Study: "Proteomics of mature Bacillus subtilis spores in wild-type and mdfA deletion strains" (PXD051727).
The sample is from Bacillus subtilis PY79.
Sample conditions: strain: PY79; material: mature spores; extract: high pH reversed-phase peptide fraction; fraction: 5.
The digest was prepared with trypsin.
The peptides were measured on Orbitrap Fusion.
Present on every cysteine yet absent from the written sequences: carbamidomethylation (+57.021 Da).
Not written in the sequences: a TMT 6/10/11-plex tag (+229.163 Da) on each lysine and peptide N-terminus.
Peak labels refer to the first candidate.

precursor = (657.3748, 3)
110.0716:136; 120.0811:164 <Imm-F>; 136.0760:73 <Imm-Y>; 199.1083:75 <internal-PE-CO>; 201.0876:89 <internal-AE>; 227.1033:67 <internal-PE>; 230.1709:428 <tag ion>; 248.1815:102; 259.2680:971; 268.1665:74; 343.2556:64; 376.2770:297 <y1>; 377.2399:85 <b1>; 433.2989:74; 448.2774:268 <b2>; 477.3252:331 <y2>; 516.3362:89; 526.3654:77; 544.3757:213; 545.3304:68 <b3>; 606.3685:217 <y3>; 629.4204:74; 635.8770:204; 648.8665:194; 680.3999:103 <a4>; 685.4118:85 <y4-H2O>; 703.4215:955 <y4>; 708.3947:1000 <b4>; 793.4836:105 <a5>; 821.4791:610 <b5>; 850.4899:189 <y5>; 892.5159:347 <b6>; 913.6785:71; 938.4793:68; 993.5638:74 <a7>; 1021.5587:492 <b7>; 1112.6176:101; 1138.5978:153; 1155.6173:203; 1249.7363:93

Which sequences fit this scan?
{"FAPYIAEVFPETK": "99%"}